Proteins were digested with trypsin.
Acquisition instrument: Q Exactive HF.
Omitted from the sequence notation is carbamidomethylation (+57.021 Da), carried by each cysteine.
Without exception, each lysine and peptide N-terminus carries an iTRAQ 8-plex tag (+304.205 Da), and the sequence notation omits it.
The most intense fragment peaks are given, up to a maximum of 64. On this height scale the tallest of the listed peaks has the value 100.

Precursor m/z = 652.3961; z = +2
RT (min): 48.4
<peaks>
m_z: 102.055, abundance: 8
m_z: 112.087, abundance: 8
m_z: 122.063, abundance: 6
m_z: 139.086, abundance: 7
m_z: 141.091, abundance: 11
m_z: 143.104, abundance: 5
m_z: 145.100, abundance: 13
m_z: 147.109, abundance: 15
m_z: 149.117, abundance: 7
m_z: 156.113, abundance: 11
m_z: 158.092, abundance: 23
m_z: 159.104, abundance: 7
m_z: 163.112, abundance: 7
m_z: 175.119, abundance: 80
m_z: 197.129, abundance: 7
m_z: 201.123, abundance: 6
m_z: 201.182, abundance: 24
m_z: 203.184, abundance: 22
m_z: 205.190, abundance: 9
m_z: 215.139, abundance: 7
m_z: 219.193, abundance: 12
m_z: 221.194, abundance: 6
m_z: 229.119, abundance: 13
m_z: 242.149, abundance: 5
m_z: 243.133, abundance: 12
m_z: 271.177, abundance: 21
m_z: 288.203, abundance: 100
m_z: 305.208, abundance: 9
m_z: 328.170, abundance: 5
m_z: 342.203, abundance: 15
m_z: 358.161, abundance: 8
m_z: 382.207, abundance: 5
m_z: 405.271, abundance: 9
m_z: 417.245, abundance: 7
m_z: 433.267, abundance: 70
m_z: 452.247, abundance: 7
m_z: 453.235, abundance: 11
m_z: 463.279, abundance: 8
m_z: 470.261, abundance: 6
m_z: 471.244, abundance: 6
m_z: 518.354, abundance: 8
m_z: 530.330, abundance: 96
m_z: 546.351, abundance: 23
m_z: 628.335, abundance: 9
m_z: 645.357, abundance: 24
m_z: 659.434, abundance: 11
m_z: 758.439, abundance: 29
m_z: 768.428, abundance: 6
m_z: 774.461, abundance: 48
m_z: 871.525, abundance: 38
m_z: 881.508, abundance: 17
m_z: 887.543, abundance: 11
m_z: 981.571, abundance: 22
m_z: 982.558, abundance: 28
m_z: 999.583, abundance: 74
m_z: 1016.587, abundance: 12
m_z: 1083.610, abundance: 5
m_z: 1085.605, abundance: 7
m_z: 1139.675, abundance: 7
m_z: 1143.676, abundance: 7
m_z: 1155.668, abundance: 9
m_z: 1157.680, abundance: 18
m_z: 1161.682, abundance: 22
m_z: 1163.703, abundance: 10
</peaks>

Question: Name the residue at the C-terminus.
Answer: The residue is arginine (R).

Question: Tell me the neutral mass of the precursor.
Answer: 1302.778 Da [(m/z − 1.00728) × 2].

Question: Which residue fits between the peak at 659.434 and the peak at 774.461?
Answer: The two peaks differ by 115.027; this matches aspartate (D), residue mass 115.027.

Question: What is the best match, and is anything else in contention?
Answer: QLLDLELR
Assignment confidence: 99%

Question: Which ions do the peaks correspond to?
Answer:
- imm(E), 102.055
- imm(R-NH3), 112.087
- y1-NH3, 158.092
- y1, 175.119
- internal LD-CO, 201.123
- internal LE-CO, 215.139
- internal LD, 229.119
- internal LE, 243.133
- y2-NH3, 271.177
- y2, 288.203
- internal LLD, 342.203
- internal DLE, 358.161
- a1, 405.271
- y3, 417.245
- b1, 433.267
- internal LDLE, 471.244
- a2, 518.354
- y4, 530.330
- b2, 546.351
- y5-NH3, 628.335
- y5, 645.357
- b3, 659.434
- y6, 758.439
- b4, 774.461
- y7, 871.525
- b5, 887.543
- b6, 1016.587

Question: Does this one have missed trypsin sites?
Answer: Zero.

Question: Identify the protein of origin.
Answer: Cysteine sulfinic acid decarboxylase (A0A8C2RK48), residues 54 to 61; number of other genes with the same peptide: 2.

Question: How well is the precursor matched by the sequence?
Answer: Error in ppm: -2.9 (calculated m/z 652.3980).

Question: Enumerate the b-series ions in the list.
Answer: b1, b2, b3, b4, b5 and b6.